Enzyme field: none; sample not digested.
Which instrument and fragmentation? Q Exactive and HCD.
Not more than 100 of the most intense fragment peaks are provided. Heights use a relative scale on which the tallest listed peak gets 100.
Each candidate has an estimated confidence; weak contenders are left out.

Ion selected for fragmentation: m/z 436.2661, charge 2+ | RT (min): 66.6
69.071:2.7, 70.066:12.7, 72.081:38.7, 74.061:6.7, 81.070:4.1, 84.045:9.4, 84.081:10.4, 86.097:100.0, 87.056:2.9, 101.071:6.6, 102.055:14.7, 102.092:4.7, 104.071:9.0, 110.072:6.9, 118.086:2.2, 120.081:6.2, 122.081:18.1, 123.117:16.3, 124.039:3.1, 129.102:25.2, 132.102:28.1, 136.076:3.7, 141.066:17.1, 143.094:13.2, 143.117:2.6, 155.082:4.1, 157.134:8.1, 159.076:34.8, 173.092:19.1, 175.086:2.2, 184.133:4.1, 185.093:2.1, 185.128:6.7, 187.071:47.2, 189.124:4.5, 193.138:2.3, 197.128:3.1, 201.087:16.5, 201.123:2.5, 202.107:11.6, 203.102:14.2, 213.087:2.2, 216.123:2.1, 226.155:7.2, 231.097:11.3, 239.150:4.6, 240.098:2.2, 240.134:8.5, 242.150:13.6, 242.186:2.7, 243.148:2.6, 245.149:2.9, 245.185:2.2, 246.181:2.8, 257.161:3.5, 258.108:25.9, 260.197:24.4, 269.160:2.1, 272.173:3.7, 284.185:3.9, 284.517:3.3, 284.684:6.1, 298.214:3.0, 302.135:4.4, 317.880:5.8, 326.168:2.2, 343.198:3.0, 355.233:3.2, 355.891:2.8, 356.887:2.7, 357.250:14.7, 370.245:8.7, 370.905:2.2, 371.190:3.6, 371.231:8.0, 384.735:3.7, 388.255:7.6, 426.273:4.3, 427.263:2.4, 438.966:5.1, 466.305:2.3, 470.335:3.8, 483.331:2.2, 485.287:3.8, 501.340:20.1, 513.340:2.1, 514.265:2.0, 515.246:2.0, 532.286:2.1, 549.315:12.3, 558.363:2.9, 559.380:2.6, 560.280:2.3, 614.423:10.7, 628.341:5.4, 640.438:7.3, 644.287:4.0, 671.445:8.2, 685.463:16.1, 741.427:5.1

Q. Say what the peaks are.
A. y1 at 132.102; y2 at 260.197; y3 at 388.255; y4 at 501.340; y5 at 614.423; y6 at 685.463; b2 at 187.071; b3 at 258.108; b4 at 371.190; y2-18 at 242.186; y3-18 at 370.245; y3-17 at 371.231; y4-18 at 483.331; b3-18 at 240.098; a2 at 159.076; a4 at 343.198; parent-18^2+ at 427.263; internal ALL at 298.214; internal LLQ at 355.233; internal ALLQ at 426.273; imm. E-18 at 84.045; imm. K-17 at 84.081; imm. L/I at 86.097; imm. Q at 101.071; imm. E at 102.055

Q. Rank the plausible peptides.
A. GEALLQKL, probable; else DAAIIQLK, unlikely
Different peptides fit this precursor.
Likely also present: TEAVLPKL [z=2] - b2 at 231.097; b3 at 302.135; y3 at 357.250; y4 at 470.335; y6 at 640.438